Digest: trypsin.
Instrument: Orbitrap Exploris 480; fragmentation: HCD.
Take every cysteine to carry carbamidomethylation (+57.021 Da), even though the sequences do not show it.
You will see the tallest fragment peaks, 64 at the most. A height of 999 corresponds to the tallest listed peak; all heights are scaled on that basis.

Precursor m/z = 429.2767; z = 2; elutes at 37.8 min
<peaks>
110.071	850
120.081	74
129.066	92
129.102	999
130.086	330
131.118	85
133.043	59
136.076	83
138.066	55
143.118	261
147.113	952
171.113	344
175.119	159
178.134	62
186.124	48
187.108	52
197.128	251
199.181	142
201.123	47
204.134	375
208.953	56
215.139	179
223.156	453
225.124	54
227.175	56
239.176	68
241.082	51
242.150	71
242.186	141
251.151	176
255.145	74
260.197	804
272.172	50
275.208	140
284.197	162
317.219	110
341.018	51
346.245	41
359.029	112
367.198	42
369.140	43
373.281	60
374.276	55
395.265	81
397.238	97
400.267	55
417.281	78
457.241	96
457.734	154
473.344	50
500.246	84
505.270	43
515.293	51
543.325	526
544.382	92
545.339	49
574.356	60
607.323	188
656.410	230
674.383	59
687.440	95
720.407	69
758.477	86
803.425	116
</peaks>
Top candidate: VALEAVKK, confident, 99%
Bond coverage: 6 of 7 | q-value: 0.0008 | Precursor neutral mass: 856.539 Da
Peak identities:
129.102: y(1)-H2O
130.086: y(1)-NH3
143.118: a(2)
147.113: y(1)
171.113: b(2)
275.208: y(2)
284.197: b(3)
374.276: y(3)
574.356: y(5)
687.440: y(6)
758.477: y(7)